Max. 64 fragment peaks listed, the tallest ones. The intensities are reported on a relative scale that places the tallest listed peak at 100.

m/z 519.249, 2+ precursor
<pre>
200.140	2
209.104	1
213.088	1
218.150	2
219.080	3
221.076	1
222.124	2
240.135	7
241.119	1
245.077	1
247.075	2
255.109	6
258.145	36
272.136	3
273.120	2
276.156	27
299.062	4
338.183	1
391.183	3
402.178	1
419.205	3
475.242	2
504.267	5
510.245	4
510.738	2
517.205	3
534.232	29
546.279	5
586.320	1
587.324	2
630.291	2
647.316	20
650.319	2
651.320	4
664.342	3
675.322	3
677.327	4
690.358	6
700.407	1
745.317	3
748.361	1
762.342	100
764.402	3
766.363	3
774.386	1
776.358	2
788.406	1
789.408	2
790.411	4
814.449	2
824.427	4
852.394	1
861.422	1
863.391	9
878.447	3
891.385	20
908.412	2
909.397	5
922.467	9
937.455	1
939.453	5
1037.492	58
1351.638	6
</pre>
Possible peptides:
1. DRFDIDEK (99%)
PTMs: none; Monoisotopic mass: 1036.4825 Da; Matched intensity: 76%; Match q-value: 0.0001; From protein: 26S proteasome regulatory subunit RPN2 (RPN2, P32565); Organism: Saccharomyces cerevisiae
What each peak is: 762.342 -> b6; 1037.492 -> precursor; 258.145 -> y2-H2O; 534.232 -> b4; 276.156 -> y2; 647.316 -> b5; 891.385 -> b7; 922.467 -> y7; 863.391 -> a7; 255.109 -> b2-NH3; 504.267 -> y4; 510.245 -> precursor-H2O^2+; 272.136 -> b2; 391.183 -> y3; 419.205 -> b3; 517.205 -> b4-NH3; 745.317 -> b6-NH3; 766.363 -> y6; 630.291 -> b5-NH3; 510.738 -> precursor-NH3^2+; 402.178 -> b3-NH3; 245.077 -> DE internal

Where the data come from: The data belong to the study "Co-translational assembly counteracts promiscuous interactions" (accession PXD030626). The sample was obtained from Saccharomyces cerevisiae. Peptides were generated by digestion with trypsin. Data were collected on Orbitrap Fusion Lumos. The peak lists were processed by MaxQuant, which moves fragments of known charge to their 1+ m/z.